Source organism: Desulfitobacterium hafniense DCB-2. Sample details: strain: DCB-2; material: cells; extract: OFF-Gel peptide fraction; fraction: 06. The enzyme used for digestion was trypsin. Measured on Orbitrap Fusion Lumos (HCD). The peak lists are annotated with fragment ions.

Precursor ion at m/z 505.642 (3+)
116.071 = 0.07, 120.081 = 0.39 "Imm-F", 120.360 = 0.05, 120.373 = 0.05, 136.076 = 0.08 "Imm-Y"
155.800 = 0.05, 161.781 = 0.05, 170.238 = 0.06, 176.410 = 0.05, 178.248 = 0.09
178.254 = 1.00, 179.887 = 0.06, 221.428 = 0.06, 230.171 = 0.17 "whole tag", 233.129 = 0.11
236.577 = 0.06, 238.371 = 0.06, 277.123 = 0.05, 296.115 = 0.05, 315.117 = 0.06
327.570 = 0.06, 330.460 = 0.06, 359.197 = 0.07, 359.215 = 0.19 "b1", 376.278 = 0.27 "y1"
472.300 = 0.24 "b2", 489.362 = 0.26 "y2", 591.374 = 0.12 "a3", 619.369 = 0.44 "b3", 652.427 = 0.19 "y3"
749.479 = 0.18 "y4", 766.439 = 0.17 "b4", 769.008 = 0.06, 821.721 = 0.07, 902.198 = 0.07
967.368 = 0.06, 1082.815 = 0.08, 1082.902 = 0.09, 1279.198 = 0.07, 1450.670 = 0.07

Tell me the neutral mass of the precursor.
Taking the proton mass 1.00728 off the m/z and then multiplying by 3 gives 1513.904 Da.

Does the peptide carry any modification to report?
Yes. What should be reported: a TMT 6/10/11-plex tag on the N-terminus and a TMT 6/10/11-plex tag on K8.

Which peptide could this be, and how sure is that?
[TMT6plex]-EIFFPYLK[TMT6plex], probability 99%

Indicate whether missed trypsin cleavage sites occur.
There are none.